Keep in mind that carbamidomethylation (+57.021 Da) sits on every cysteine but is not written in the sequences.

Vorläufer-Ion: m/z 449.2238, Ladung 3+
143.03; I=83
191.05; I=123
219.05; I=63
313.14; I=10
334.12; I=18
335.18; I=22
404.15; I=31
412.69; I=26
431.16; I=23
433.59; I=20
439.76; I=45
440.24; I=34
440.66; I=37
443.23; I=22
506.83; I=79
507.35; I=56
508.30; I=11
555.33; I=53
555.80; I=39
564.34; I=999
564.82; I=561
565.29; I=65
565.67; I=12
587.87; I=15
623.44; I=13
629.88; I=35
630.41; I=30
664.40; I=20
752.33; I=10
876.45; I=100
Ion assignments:
y10++ 564.34
a2+ 191.05
y2-H2O++ 143.03
y9++ 506.83
b2+ 219.05
y10-H2O++ 555.33
b9-H2O++ 439.76
y11++ 629.88
y7++ 412.69
b6++ 335.18
precursor-H2O+++ 443.23
b3+ 334.12
Assignment: SMDTSFAGVFRK
Match probability: 90%
Close rivals: none found
Modifications: none
Formula: C59H92N16O18S
Calculated monoisotopic mass: 1344.6496 Da
Cleavages seen: 5 of 11
Source protein: Cell division protein FtsA (ftsA, A0A1E7YTM9)
Precursor neutral mass: 1344.650 Da
Order taken from the database: T4-S5, A7-K12

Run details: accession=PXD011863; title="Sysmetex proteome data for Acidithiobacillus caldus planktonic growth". The specimen is from Acidithiobacillus caldus. Part of a biomining project studying planktonic and mineral-attached (biofilm) cells of acidophilic bacteria during chalcopyrite bioleaching, alone or in combinations and inoculation orders. This dataset holds proteomes of planktonic Acidithiobacillus caldus cells. Enzyme used for proteolysis: trypsin. The mass spectrometer was LTQ Orbitrap Elite. Fragment masses are of low resolution, good to about 0.5 m/z.